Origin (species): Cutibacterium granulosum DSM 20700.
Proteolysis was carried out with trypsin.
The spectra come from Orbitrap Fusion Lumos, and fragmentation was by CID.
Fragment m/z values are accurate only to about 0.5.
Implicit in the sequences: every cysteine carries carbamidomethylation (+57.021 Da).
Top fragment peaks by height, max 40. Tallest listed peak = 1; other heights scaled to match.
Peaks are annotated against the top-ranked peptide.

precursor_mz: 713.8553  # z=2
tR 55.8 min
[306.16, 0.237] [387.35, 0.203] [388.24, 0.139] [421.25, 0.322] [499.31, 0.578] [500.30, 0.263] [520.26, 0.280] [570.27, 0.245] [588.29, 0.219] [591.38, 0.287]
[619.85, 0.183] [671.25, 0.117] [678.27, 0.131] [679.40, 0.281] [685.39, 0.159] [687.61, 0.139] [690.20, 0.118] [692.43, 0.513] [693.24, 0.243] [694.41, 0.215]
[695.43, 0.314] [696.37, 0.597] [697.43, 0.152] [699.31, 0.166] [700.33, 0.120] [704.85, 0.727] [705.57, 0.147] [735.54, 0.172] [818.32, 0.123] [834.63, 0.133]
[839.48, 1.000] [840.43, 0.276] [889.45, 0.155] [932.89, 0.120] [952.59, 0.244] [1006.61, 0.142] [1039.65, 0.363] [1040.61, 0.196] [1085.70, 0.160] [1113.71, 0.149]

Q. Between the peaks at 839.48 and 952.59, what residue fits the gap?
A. The residue mass of leucine or isoleucine (L/I) is 113.08, which matches the gap of 113.11.

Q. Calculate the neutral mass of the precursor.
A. 1425.696 Da, i.e. (m/z − 1.00728) × 2.

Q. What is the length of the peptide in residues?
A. A total of 13 residues.

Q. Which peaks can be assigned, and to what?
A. [(306.16, "y2"), (421.25, "y3"), (520.26, "y4"), (591.38, "y5"), (692.43, "y6"), (839.48, "y7"), (952.59, "y8"), (1039.65, "y9"), (619.85, "y11²⁺"), (388.24, "b4"), (588.29, "b6"), (735.54, "b7"), (1006.61, "b10"), (570.27, "b6-H2O"), (889.45, "b9-H2O"), (704.85, "p-H2O²⁺"), (693.24, "y6 isotope"), (840.43, "y7 isotope"), (1040.61, "y9 isotope")]

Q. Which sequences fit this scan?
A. TSAQSLFTAVDMR
Match confidence: 0.99
Competing matches: n/a

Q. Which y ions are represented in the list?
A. y2, y3, y4, y5, y6, y7, y8, y9 and y11.

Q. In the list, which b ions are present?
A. b4, b6, b7 and b10.

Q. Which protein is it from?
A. Uncharacterized protein (L860_09235, A0A9X5R0L3), residues 121 to 133 (other genes whose proteins hold it: 2).

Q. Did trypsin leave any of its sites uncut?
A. Missed sites: 0.